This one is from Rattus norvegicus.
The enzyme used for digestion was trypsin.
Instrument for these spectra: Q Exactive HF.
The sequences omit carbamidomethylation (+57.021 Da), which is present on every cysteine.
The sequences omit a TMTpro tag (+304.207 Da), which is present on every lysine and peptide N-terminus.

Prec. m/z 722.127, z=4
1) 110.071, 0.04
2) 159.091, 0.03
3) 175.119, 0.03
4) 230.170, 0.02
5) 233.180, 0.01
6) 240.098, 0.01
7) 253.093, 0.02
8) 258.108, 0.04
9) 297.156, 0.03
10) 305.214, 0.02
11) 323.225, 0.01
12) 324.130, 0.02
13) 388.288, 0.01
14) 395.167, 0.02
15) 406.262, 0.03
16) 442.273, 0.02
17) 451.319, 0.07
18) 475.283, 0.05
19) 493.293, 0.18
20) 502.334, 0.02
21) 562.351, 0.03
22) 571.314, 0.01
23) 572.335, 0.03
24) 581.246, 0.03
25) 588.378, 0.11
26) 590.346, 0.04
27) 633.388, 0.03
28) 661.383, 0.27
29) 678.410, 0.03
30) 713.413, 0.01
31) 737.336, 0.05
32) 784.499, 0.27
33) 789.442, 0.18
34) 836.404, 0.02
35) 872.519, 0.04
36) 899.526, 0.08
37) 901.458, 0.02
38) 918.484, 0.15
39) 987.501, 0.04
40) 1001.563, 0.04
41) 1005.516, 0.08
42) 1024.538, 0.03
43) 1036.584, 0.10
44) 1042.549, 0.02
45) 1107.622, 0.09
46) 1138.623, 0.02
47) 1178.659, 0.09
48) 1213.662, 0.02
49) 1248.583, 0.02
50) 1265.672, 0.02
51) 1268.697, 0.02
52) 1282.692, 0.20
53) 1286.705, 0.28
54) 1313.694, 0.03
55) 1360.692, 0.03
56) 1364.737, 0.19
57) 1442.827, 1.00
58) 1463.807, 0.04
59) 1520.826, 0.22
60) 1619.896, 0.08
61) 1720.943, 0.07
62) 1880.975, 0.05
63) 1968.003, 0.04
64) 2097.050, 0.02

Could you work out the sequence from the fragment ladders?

The precursor ion at m/z 722.127 carries charge 4+, so its neutral mass is 2884.479 Da.

y series from the C-terminal end, starting value H2O + H+ (19.018):
y1 451.319: +432.301 = K(+304.21)
y2 588.378: +137.059 = H
y4 784.499: +196.121 = a gap that may be P + V (this step gives no order)
y5 899.526: +115.027 = D
y6 1036.584: +137.058 = H
y7 1107.622: +71.038 = A
y8 1178.659: +71.037 = A
y9 1364.737: +186.078 = W
y10 1463.807: +99.070 = V
y11 1520.826: +57.019 = G
y12 1619.896: +99.070 = V
y13 1720.943: +101.047 = T
y14 1880.975: +160.032 = C(+57.02)
y15 1968.003: +87.028 = S
y16 2097.050: +129.047 = E
End of the y ladder to MH+: 788.44 = residues left unassigned

b ladder as read from the N-terminus, with a proton (1.007) as the base:
b1 406.262: +405.255 = T with the terminal +304.21
b2 493.293: +87.031 = S
b3 590.346: +97.053 = P
b4 661.383: +71.037 = A
b5 789.442: +128.059 = Q
b6 918.484: +129.042 = E
b7 1005.516: +87.032 = S

What the steps support is TSPAQESCTVGVWAAHD[196.121]HK; they leave the rest open.

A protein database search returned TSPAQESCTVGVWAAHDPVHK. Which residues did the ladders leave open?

The gap of 196.121 is PV, calculated 196.121.
The peptide's calculated mass is 2884.479 Da.

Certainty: firm, 99%
Annotated peaks: 110.071 immonium H, 159.091 immonium W, 240.098 int QE-H2O, 253.093 int HD, 258.108 int QE, 297.156 int PAQ, 305.214 tag ion, 324.130 int AHD, 395.167 int AAHD, 406.262 b1, 451.319 y1, 475.283 b2-H2O, 493.293 b2, 562.351 a3, 572.335 b3-H2O, 588.378 y2, 590.346 b3, 633.388 a4, 661.383 b4, 784.499 y4, 789.442 b5, 899.526 y5, 901.458 b6-NH3, 918.484 b6, 987.501 b7-H2O, 1005.516 b7, 1036.584 y6, 1107.622 y7, 1178.659 y8, 1248.583 b9-H2O, 1364.737 y9, 1463.807 y10, 1520.826 y11, 1619.896 y12, 1720.943 y13, 1880.975 y14, 1968.003 y15, 2097.050 y16